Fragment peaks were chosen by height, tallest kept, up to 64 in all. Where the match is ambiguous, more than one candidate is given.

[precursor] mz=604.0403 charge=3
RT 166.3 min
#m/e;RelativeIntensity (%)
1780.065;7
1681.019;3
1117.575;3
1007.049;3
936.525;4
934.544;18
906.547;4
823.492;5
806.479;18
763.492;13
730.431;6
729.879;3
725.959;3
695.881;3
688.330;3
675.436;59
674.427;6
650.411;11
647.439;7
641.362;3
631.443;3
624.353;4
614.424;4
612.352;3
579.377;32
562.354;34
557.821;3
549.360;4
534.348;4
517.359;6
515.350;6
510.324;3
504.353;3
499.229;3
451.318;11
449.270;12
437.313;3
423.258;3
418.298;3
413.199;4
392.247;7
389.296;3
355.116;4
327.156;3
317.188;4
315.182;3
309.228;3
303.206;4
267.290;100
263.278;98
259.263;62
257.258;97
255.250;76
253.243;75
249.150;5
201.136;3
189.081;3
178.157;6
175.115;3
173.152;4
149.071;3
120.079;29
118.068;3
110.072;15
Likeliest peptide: [TMTpro]-SGLIMQLLAGAK[TMTpro]
Posterior probability: 99%
Other candidates: nothing close
Precursor error: -2.9 ppm | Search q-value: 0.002 | Precursor neutral mass: 1809.099 Da | Cleavage: one end was not made by the enzyme | Stretches of unproven order: G10-A11
Ion assignments:
  451.318 y1
  579.377 y3
  650.411 y4
  763.492 y5
  392.247 b1
  449.270 b2
  562.354 b3
  675.436 b4
  806.479 b5
  934.544 b6
  534.348 a3
  647.439 a4
  906.547 a6

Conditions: The sample under study is from Cricetulus griseus. Proteins were subjected to digestion with trypsin. Data were collected on timsTOF Pro.